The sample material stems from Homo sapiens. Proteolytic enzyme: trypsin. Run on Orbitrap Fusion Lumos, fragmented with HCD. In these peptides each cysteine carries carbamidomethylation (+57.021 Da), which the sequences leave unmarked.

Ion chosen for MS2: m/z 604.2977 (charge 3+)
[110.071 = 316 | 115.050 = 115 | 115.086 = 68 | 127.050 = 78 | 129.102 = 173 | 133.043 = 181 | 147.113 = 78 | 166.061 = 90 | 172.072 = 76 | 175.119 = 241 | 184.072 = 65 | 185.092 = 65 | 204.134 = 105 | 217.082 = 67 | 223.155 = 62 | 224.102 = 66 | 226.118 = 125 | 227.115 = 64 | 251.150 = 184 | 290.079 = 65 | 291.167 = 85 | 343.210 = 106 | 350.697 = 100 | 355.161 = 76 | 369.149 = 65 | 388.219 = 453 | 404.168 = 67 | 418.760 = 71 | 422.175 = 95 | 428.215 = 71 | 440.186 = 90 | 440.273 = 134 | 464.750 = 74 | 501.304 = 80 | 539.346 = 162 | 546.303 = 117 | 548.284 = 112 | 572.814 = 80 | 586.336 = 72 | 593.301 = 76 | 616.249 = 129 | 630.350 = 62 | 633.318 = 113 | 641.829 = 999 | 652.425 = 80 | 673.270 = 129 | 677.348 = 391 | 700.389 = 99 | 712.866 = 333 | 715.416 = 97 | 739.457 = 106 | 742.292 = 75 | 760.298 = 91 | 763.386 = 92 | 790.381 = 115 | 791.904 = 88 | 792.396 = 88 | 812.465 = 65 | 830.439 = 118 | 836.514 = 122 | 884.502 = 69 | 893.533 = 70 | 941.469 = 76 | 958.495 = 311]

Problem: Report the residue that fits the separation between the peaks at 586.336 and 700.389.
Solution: Taking the difference yields 114.053, in agreement with asparagine (N), residue mass 114.043.

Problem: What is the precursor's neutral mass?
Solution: 1809.871 Da; that is (m/z − 1.00728) times 3.

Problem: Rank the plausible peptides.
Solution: {"GGGGGTAAPQELN(deam)NSRPAR": "90%", "GGGGGTAAPQELNN(deam)SRPAR": "5%"}
Same sequence; the site is what is uncertain.

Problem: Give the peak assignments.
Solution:
- y1, 175.119
- y3, 343.210
- y5, 586.336
- y6, 700.389
- y6^2+, 350.697
- y8^2+, 464.750
- y10^2+, 593.301
- y11^2+, 641.829
- y12^2+, 677.348
- y13^2+, 712.866
- y14^2+, 763.386
- y15^2+, 791.904
- b2, 115.050
- b3, 172.072
- y11-NH3^2+, 633.318
- b6-H2O, 369.149
- b7-H2O, 440.186
- int(PQE), 355.161